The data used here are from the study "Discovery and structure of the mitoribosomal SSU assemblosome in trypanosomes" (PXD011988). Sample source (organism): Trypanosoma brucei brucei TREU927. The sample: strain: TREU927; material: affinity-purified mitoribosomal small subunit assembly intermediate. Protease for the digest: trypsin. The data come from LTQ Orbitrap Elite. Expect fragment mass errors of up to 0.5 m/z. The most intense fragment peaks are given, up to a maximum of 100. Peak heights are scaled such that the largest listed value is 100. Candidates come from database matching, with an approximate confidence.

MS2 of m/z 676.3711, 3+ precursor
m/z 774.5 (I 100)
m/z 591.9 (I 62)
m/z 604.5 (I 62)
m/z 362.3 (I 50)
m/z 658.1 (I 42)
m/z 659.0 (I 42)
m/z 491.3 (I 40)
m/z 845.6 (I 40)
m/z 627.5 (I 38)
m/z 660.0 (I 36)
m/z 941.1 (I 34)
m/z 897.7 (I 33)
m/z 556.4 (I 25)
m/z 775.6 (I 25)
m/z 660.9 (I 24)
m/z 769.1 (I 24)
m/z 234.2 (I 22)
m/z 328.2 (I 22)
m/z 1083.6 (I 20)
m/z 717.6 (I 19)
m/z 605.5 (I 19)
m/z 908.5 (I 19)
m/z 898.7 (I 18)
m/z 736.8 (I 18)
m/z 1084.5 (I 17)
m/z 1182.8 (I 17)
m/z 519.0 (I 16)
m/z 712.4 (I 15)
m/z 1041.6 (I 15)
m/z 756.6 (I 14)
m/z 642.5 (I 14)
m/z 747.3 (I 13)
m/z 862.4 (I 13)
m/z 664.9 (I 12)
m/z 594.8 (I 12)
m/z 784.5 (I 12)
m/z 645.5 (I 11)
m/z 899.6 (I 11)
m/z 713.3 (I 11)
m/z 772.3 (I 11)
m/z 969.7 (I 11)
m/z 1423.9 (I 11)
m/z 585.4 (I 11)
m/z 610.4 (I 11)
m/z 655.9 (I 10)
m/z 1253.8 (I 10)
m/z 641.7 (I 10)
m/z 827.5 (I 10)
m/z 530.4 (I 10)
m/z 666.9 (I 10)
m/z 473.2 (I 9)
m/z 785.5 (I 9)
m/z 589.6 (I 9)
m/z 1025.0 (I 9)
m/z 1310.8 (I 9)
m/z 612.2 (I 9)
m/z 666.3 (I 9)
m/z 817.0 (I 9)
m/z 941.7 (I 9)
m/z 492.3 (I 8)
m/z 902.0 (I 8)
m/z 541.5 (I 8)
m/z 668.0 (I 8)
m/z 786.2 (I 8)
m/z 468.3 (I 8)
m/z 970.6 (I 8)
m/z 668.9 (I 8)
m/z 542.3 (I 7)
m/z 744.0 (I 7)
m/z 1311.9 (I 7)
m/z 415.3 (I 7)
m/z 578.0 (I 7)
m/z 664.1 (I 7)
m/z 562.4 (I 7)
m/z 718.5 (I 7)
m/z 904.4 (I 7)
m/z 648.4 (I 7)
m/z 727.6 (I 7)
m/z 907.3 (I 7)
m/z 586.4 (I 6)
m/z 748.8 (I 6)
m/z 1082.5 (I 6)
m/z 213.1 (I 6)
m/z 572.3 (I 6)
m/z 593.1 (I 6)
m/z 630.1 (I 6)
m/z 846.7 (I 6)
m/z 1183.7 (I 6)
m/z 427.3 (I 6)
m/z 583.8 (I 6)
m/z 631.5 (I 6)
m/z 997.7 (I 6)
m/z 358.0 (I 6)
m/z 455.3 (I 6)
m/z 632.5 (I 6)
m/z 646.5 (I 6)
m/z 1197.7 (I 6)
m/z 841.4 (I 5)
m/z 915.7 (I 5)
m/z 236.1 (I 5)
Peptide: IVDVEIDLADVAGLIEGASK [very strong, 99%]
Modifications: none
Formula: C89H151N21O32
Calculated mass: 2026.0834 Da
Share of listed intensity explained: 58%
Backbone bonds with an ion: 15 of 19
Protein's organism: Trypanosoma brucei
Explained peaks:
* 213.1 = b2
* 234.2 = y2
* 328.2 = b3
* 362.3 = y4
* 427.3 = b4
* 491.3 = y5
* 492.3 = y5 iso1
* 530.4 = y11++
* 556.4 = b5
* 591.9 = b11++
* 604.5 = y6
* 605.5 = y6 iso1
* 627.5 = b12++
* 655.9 = b13++
* 712.4 = b14++
* 717.6 = y7
* 718.5 = y7 iso1
* 727.6 = y15-H2O++
* 736.8 = y15++
* 756.6 = y8-H2O or a7
* 769.1 = b15++
* 774.5 = y8
* 775.6 = y8 iso1
* 784.5 = b7
* 827.5 = y9-H2O
* 845.6 = y9
* 846.7 = y9 iso1
* 897.7 = b18++ or b8
* 908.5 = y18++
* 941.1 = b19++
* 1041.6 = y11-H2O
* 1083.6 = b10
* 1084.5 = b10 iso1
* 1182.8 = b11
* 1183.7 = b11 iso1
* 1253.8 = b12
* 1310.8 = b13
* 1311.9 = b13 iso1
* 1423.9 = b14